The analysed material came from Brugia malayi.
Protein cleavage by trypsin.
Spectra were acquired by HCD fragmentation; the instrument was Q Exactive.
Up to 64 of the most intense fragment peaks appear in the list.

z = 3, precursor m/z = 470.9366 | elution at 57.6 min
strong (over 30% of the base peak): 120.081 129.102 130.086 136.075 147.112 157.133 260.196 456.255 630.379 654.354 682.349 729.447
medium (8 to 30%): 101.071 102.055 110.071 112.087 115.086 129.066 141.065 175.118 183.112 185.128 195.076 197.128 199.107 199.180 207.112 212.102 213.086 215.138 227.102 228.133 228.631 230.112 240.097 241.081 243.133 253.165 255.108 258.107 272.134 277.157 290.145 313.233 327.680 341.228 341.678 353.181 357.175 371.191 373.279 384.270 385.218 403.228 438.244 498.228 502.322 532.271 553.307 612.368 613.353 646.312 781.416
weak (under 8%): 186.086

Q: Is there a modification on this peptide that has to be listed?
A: No.

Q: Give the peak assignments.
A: 101.071 [immonium Q]; 102.055 [immonium E]; 112.087 [immonium R-NH3]; 129.102 [y1-H2O]; 130.086 [y1-NH3]; 147.112 [y1]; 157.133 [a2]; 185.128 [b2]; 199.107 [int(PE-CO)]; 213.086 [int(DP)]; 215.138 [int(EI-CO)]; 227.102 [int(PE)]; 228.133 [int(VQ)]; 228.631 [b4++]; 230.112 [int(QE-CO)]; 240.097 [int(QE-H2O)]; 243.133 [int(EI)]; 258.107 [int(QE)]; 260.196 [y2]; 272.134 [int(RD)]; 277.157 [b5++]; 313.233 [a3]; 341.228 [b3]; 341.678 [b6++]; 353.181 [int(QEI-H2O)]; 357.175 [int(EVQ)]; 371.191 [int(QEI)]; 373.279 [y3]; 385.218 [int(LRD)]; 438.244 [b4-H2O]; 456.255 [b4]; 498.228 [int(RDPE)]; 502.322 [y4]; 553.307 [b5]; 612.368 [y5-H2O]; 613.353 [y5-NH3]; 630.379 [y5]; 654.354 [a6]; 682.349 [b6]; 729.447 [y6]; 781.416 [b7]

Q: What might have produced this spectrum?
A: {"ALRDPEVQEILK": 0.99}